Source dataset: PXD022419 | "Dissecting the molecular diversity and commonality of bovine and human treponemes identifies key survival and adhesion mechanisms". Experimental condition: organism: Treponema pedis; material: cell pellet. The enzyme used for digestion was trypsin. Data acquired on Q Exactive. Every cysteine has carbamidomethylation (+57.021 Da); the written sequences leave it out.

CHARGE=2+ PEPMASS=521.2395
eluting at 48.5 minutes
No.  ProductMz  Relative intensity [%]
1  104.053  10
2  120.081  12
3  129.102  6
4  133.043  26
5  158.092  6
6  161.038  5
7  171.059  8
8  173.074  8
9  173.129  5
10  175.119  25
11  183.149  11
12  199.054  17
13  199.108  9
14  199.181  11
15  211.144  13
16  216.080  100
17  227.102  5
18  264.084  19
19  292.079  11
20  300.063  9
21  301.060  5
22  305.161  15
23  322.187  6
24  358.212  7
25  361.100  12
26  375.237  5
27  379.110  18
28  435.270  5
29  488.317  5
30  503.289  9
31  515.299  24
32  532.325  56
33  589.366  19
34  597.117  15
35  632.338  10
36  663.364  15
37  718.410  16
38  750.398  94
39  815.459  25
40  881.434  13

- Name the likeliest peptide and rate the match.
  1. CMSMPLFR, 99%

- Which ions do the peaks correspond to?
  104.053 → imm(M)
120.081 → imm(F)
133.043 → a1
158.092 → y1-NH3
175.119 → y1
183.149 → internal PL-CO
211.144 → internal PL
264.084 → a2
292.079 → b2
305.161 → y2-NH3
322.187 → y2
358.212 → internal PLF
361.100 → b3-H2O
379.110 → b3
435.270 → y3
515.299 → y4-NH3
532.325 → y4
663.364 → y5
750.398 → y6
881.434 → y7
Further peaks fit a co-eluting peptide: LLPETLLSR, 2+, precursor 521.32. Ions: y3 375.237, y4 488.317, y5 589.366, y6 718.410, y7 815.459